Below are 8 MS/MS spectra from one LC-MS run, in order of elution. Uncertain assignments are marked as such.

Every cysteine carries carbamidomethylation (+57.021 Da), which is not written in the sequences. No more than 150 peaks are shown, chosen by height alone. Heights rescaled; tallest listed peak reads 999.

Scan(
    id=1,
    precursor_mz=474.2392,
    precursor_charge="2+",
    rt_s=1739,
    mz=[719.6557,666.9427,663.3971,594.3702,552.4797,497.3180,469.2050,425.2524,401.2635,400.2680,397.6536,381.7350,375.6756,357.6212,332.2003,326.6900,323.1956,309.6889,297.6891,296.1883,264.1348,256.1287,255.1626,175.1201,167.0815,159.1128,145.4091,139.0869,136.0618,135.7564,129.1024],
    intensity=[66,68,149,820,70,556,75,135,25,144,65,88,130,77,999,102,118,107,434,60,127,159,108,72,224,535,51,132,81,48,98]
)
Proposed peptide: SVS(ph)PPPKR
Conf.: probable
Ions assigned:
a2 159.1128
y1 175.1201
b3-H3PO4 256.1287
y5^2 297.6891
y6-H3PO4^2 332.2003
y7-H3PO4^2 381.7350
y3 400.2680
p-H3PO4^2 425.2524
y4 497.3180
y5 594.3702
y6-H3PO4 663.3971

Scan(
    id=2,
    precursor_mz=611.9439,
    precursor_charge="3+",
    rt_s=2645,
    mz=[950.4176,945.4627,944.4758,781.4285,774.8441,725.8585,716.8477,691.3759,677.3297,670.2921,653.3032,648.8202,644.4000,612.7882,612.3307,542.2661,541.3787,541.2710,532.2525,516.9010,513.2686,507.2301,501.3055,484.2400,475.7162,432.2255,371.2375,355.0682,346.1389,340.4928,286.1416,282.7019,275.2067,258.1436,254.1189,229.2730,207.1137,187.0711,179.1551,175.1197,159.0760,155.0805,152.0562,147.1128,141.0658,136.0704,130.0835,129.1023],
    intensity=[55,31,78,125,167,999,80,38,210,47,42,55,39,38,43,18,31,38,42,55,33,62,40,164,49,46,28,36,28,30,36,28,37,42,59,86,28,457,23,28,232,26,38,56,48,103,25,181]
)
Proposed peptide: GEVPGGSAHYGGPS(ph)PEKK
Conf.: confident
Ions assigned:
y1-H2O 129.1023
y1 147.1128
int(PG) 155.0805
a2 159.0760
b2 187.0711
a3 258.1436
y2 275.2067
b3 286.1416
y4 501.3055
int(PGGSAH) 507.2301
y15^3 516.9010
y10-H3PO4^2 541.2710
y13-H3PO4^2 648.8202
y14-H3PO4^2 677.3297
y15-H3PO4^2 725.8585
y15^2 774.8441
y8-H3PO4 781.4285
y9-H3PO4 944.4758

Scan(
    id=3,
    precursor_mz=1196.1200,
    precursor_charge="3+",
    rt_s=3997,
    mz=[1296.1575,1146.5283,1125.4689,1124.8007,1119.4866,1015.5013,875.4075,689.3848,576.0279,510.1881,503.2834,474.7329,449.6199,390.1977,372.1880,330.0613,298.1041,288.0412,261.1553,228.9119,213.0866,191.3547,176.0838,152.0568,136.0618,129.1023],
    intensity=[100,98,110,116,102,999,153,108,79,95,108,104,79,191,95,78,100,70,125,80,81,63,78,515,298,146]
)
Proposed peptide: EGEET(ph)EGS(ph)EEDDKENDKTEEMPNDSVLENK
Conf.: unlikely
Other candidates: EGEETEGS(ph)EEDDKENDKT(ph)EEMPNDSVLENK, unlikely; EGEET(ph)EGSEEDDKENDKT(ph)EEMPNDSVLENK, unlikely
Ions assigned for the first candidate:
y1-H2O 129.1023
y2 261.1553
b3-H2O 298.1041
y3-H2O 372.1880
y3 390.1977
y4 503.2834
y6 689.3848
y9 1015.5013
y10 1146.5283

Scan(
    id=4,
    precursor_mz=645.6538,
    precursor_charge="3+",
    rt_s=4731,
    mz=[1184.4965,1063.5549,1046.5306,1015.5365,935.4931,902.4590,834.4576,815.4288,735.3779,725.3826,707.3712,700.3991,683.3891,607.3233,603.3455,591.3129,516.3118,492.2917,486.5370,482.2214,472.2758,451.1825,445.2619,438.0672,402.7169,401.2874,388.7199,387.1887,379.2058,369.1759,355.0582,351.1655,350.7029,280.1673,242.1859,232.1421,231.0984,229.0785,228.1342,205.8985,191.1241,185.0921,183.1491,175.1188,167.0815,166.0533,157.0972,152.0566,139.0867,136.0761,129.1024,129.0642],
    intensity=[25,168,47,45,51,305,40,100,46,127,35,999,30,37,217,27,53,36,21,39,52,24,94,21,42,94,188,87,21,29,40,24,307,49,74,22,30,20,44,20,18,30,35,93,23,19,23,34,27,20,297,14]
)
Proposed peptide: IKTEPSS(ph)PLSDPSDIIR
Conf.: probable
Other candidates: IKTEPS(ph)SPLSDPSDIIR, unlikely
Ions assigned for the first candidate:
int(PS-CO) 157.0972
int(PS-H2O) 167.0815
y1 175.1188
int(PS) 185.0921
int(TE) 231.0984
b2 242.1859
y6^2 350.7029
y3 401.2874
b4 472.2758
y4 516.3118
y11-H3PO4^2 591.3129
y5 603.3455
y6 700.3991
b7-H3PO4 725.3826
y7 815.4288
y8 902.4590
y9 1015.5365

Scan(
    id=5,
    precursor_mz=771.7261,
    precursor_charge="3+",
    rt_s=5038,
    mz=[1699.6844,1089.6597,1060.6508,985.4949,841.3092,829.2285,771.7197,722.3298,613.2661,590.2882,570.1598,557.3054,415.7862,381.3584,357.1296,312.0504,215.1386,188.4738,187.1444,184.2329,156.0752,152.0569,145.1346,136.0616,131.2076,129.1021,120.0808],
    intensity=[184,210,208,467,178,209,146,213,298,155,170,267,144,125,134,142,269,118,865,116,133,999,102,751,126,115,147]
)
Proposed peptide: TLEPVRPPVVPNDY(ph)VPSPTR
Conf.: possible
Ions assigned:
a2 187.1444
b2 215.1386
y5 557.3054
int(PNDY(ph)) 570.1598
y10^2 613.2661
y17^2 985.4949

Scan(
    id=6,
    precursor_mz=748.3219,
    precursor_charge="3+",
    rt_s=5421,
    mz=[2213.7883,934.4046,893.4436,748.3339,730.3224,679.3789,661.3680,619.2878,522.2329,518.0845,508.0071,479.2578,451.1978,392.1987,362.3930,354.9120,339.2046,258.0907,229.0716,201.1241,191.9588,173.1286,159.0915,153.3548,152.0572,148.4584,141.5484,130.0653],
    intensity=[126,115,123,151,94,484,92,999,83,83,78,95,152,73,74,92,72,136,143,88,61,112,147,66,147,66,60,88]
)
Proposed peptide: SLAS(ph)PLQPCSSTWEPASCGK
Conf.: likely
Ions assigned:
immonium W 159.0915
a2 173.1286
b2 201.1241
int(PC) 258.0907
int(PLQ) 339.2046
y4 451.1978
y5 522.2329
y6 619.2878
b7-H3PO4 679.3789
y7-H2O 730.3224
y8 934.4046

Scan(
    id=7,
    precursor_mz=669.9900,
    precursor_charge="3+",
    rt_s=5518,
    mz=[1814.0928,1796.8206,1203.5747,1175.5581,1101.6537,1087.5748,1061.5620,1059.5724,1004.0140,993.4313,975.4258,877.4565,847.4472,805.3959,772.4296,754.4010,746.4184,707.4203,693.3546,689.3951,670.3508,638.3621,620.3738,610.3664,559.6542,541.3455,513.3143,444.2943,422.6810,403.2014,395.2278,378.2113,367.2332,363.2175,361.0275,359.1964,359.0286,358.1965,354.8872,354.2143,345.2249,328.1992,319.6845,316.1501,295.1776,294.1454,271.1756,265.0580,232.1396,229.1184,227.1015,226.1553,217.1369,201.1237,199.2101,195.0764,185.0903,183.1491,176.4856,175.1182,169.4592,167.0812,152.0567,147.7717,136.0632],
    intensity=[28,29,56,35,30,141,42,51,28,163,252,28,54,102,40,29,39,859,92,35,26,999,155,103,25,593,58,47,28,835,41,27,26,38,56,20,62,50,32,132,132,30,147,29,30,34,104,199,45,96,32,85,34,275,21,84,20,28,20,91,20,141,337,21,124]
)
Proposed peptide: DLSTS(ph)PKPSPIPS(ph)PVLGR
Conf.: likely
Other candidates: DLST(ph)SPKPSPIPS(ph)PVLGR, unlikely
Ions assigned for the first candidate:
int(PS-H2O) 167.0812
y1 175.1182
int(PS) 185.0903
a2 201.1237
int(PK) 226.1553
b2 229.1184
y2 232.1396
int(S(ph)P) 265.0580
y5^2 271.1756
b3 316.1501
y3-NH3 328.1992
y3 345.2249
y7-H3PO4^2 354.2143
int(PVLG) 367.2332
int(PSPI) 395.2278
y7^2 403.2014
y4 444.2943
y5 541.3455
y6-H3PO4 610.3664
int(PKPSPI) 620.3738
y7-H3PO4 707.4203
y7 805.3959
b9-H2O 975.4258
b9 993.4313
y11-H3PO4 1101.6537
b11 1203.5747

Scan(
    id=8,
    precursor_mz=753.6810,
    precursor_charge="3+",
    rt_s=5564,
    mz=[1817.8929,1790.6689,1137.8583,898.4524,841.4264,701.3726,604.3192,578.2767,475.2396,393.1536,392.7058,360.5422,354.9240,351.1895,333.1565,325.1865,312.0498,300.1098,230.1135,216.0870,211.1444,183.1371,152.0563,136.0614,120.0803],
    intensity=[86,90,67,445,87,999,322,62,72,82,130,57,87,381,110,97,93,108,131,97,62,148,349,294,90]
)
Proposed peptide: FGQAATM(ox)EGIGAIGGT(ph)PPAFNR
Conf.: probable
Ions assigned:
immonium F 120.0803
b3 333.1565
y6^2 351.1895
y7-H3PO4^2 392.7058
y5 604.3192
y6 701.3726
y8-H3PO4 841.4264
y9-H3PO4 898.4524

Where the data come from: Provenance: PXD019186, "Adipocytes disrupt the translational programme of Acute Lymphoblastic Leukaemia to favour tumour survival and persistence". The biological source of the sample is Homo sapiens. The study asks how bone marrow adipocytes change the signalling of acute lymphoblastic leukaemia cells. Nalm-6 cells were co-cultured with 3T3-L1 adipocytes or pre-adipocytes for 24 or 72 h, then profiled by label-free phosphoproteomics. There were two biological replicates per condition, each injected twice. Experimental condition: strain: Nalm-6; material: leukaemia cells isolated from co-culture; health: acute lymphoblastic leukaemia; medium: RPMI 1640 with 10% FBS; extract: phosphopeptides (TiO2 enrichment). The proteins were cleaved with trypsin. MS/MS acquired on Q Exactive.